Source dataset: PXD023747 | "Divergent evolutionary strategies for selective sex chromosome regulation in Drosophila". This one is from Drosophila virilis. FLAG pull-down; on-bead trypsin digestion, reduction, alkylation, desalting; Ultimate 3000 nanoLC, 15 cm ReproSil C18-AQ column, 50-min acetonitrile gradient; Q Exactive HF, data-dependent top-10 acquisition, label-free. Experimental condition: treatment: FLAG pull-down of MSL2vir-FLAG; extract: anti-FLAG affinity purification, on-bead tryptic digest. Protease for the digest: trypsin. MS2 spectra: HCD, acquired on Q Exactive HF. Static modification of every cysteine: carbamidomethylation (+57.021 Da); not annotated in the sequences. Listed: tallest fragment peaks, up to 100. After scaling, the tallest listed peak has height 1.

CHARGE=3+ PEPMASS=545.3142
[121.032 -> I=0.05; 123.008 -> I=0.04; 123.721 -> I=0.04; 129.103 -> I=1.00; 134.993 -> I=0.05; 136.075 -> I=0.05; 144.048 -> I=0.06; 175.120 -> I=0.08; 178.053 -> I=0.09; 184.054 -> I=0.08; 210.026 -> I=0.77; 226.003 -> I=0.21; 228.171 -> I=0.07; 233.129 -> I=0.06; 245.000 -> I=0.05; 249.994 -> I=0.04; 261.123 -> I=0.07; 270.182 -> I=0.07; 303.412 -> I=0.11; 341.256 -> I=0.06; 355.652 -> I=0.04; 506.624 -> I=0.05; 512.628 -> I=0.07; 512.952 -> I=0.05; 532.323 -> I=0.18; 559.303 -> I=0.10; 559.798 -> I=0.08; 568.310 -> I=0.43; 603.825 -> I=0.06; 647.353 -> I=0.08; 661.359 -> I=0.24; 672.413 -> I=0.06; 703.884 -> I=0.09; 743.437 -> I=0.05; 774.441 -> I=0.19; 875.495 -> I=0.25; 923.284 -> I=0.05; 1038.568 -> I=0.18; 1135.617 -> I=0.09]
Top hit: VKLSAPYTLEQTKR (99%)
PTMs: none | Theoretical neutral mass: 1632.9199 Da | Precursor mass error: +0.5 ppm | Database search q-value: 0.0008 | Protein: Uncharacterized protein, isoform A (Dvir\GJ20132, B4LKM7) | Position in protein: 142-155 | Species: Drosophila virilis | Neutral mass: 1632.921 Da | Order not fixed by the main ion series: V1-K2, Q11-K13
Annotation:
Y immonium	136.075
y1	175.120
b2	228.171
internal PY-CO	233.129
internal PY	261.123
b3	341.256
y4	532.323
y9-H2O 2+	559.303
y9-NH3 2+	559.798
y9 2+	568.310
y10 2+	603.825
y11 2+	647.353
y5	661.359
y12 2+	703.884
y6	774.441
y7	875.495
y8	1038.568
y9	1135.617